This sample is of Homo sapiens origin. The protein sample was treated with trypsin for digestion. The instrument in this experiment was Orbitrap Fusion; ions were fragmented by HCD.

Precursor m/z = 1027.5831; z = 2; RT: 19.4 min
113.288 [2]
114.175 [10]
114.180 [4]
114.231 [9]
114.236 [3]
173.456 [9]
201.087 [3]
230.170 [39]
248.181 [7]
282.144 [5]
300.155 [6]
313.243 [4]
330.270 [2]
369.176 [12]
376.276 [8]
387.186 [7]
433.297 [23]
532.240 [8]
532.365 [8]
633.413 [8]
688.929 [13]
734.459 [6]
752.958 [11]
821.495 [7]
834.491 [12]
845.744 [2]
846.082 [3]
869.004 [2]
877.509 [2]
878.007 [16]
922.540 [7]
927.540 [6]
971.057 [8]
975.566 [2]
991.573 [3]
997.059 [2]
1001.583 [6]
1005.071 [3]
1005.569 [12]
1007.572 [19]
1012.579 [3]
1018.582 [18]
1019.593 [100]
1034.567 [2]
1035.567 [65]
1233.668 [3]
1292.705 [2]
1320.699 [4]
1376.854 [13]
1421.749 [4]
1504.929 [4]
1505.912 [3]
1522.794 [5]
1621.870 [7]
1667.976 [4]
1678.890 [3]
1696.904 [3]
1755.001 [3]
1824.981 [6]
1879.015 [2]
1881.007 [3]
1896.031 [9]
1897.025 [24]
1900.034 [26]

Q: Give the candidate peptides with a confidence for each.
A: (ac)-ASVSYQK(tmt)PTSTTVGK(tmt) (prob. 99%)

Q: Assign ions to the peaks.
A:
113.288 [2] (?)
114.175 [10] (?)
114.180 [4] (?)
114.231 [9] (?)
114.236 [3] (?)
173.456 [9] (?)
201.087 [3] (b2)
230.170 [39] (intact tag)
248.181 [7] (?)
282.144 [5] (b3-H2O)
300.155 [6] (b3)
313.243 [4] (?)
330.270 [2] (?)
369.176 [12] (b4-H2O)
376.276 [8] (y1)
387.186 [7] (b4)
433.297 [23] (y2)
532.240 [8] (b5-H2O)
532.365 [8] (y3)
633.413 [8] (y4)
688.929 [13] (y9²⁺)
734.459 [6] (y5)
752.958 [11] (y10²⁺)
821.495 [7] (y6)
834.491 [12] (y11²⁺)
845.744 [2] (?)
846.082 [3] (?)
869.004 [2] (y12-H2O²⁺)
877.509 [2] (?)
878.007 [16] (y12²⁺)
922.540 [7] (y7)
927.540 [6] (y13²⁺)
971.057 [8] (y14²⁺)
975.566 [2] (?)
991.573 [3] (?)
997.059 [2] (?)
1001.583 [6] (y8-H2O)
1005.071 [3] (?)
1005.569 [12] (?)
1007.572 [19] (a7)
1012.579 [3] (?)
1018.582 [18] (precursor-H2O²⁺)
1019.593 [100] (y8)
1034.567 [2] (?)
1035.567 [65] (b7)
1233.668 [3] (b9)
1292.705 [2] (a10)
1320.699 [4] (b10)
1376.854 [13] (y9)
1421.749 [4] (b11)
1504.929 [4] (?)
1505.912 [3] (?)
1522.794 [5] (b12)
1621.870 [7] (b13)
1667.976 [4] (y11)
1678.890 [3] (b14)
1696.904 [3] (?)
1755.001 [3] (y12)
1824.981 [6] (?)
1879.015 [2] (?)
1881.007 [3] (?)
1896.031 [9] (?)
1897.025 [24] (?)
1900.034 [26] (?)

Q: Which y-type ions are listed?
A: y1, y2, y3, y4, y5, y6, y7, y8, y9, y10, y11, y12, y13 and y14.

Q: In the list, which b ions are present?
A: b2, b3, b4, b7, b9, b10, b11, b12, b13 and b14.

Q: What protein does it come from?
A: Protein SPMIP2 (SPMIP2, Q96LM5), residues 2 to 16.

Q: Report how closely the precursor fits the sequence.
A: Calculated m/z: 1027.5803; error: +2.7 ppm.